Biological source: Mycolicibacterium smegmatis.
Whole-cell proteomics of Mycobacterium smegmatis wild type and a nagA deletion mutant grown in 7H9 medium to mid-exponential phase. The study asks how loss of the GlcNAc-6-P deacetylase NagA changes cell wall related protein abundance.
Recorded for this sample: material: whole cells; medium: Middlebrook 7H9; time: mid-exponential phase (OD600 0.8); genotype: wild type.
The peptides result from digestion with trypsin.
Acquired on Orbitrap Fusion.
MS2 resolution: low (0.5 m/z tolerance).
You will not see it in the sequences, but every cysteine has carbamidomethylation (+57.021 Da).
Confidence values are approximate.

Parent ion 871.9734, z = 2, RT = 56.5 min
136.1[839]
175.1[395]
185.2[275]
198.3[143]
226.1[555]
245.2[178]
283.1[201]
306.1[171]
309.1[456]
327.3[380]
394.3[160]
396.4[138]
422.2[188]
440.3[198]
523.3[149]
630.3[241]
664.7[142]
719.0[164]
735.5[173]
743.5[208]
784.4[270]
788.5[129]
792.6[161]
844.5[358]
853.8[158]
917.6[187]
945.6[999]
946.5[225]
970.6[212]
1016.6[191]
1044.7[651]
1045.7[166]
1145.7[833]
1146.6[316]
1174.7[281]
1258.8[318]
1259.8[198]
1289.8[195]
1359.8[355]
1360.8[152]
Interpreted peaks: 175.1 = y1; 630.3 = y6; 735.5 = y14-H2O++; 743.5 = y7; 844.5 = y8; 945.6 = y9; 946.5 = y9 iso1; 1044.7 = y10; 1045.7 = y10 iso1; 1145.7 = y11; 1146.6 = y11 iso1; 1258.8 = y12; 1259.8 = y12 iso1; 1359.8 = y13; 1360.8 = y13 iso1
First choice: ASPQTLTVTTINVNGAR
Confidence: 99%
Close rivals: none
PTMs: none
Formula: C73H127N23O26
Precursor error: -0.0 ppm
Bonds covered: 9 of 16
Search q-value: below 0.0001
Taxon: Mycolicibacterium smegmatis
Precursor neutral mass: 1741.932 Da